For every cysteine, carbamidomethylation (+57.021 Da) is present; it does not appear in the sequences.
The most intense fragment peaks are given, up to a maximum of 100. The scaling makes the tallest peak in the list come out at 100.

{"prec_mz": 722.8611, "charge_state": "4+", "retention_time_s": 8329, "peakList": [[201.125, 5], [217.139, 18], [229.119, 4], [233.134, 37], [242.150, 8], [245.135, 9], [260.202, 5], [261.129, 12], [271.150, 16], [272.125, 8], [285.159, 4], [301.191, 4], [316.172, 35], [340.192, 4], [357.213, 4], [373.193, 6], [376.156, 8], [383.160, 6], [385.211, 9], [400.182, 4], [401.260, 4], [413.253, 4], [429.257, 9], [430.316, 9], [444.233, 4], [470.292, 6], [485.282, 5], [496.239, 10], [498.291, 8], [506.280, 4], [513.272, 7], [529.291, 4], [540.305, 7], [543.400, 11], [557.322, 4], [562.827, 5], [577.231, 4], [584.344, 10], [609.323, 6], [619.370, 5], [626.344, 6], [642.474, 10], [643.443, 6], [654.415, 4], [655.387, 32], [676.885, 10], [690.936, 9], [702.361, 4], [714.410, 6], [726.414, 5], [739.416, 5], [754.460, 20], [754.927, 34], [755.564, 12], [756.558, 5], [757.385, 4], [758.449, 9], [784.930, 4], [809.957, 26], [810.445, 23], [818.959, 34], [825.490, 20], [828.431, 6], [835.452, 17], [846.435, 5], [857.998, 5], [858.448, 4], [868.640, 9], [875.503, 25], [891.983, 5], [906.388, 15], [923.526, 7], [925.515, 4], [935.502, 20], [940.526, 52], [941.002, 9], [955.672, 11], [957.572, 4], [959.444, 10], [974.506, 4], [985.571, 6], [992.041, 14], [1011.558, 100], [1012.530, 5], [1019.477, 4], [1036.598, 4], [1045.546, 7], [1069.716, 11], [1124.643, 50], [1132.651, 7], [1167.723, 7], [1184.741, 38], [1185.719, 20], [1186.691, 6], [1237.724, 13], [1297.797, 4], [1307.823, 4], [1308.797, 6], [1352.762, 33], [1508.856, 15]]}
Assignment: GIMVLAGDTLPIEVYCHLPVMCEDR - 60%
Peak annotations: b9 858.448 | y7 906.388 | y15++ 959.444 | y8 1019.477

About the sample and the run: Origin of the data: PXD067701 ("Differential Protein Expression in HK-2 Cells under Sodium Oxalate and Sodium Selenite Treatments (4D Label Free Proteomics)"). Source organism: Homo sapiens. Experimental condition: strain: HK-2; material: cells. Digestion enzyme: trypsin. The instrument in this experiment was Q Exactive; ions were fragmented by HCD.